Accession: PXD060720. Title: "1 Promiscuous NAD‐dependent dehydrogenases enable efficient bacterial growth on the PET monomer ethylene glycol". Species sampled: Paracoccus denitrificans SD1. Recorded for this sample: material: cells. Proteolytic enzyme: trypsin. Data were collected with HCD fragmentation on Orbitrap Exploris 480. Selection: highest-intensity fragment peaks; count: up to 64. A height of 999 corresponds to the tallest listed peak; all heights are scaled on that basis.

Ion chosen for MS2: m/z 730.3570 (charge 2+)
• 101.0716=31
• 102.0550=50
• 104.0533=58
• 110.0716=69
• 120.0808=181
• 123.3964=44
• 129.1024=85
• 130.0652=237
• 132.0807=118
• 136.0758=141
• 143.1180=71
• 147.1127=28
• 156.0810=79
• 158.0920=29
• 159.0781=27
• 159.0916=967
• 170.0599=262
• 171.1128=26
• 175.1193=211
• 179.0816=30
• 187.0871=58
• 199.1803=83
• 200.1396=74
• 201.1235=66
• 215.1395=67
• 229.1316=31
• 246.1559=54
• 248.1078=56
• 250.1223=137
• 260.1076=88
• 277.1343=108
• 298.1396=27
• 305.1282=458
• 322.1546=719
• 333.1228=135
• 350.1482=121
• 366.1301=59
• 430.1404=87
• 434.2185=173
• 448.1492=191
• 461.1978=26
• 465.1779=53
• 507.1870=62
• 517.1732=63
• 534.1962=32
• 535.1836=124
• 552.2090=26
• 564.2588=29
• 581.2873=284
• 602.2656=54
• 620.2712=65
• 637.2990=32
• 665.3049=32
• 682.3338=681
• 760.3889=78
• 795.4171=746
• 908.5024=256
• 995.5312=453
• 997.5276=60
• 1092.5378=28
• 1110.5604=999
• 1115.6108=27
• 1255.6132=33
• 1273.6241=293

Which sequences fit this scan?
{"WYDSLLTFGMAR": "very strong, 99%"}

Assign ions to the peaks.
M immonium at 104.0533, F immonium at 120.0808, Y immonium at 136.0758, y1-NH3+ at 158.0920, W immonium at 159.0916, y1+ at 175.1193, SL internal at 201.1235, LT internal at 215.1395, y2-NH3+ at 229.1316, y2+ at 246.1559, GMA internal at 260.1076, a2+ at 322.1546, b2+ at 350.1482, YDS internal at 366.1301, y4+ at 434.2185, b3+ at 465.1779, b4-H2O+ at 534.1962, b4+ at 552.2090, y5-NH3+ at 564.2588, y5+ at 581.2873, y6+ at 682.3338, y7+ at 795.4171, y8+ at 908.5024, y9+ at 995.5312, y10+ at 1110.5604, y11-H2O+ at 1255.6132, y11+ at 1273.6241

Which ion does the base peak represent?
m/z 1110.5604 is due to y10+, that is, the last 10 residues (DSLLTFGMAR), charge 1+.

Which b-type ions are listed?
b2, b3 and b4.

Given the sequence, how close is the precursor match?
The error is +2.0 ppm, given a calculated m/z of 730.3556.

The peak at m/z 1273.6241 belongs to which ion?
m/z: 1273.6241 | Ion: y11+ | Description: the last 11 residues (YDSLLTFGMAR), charge 1+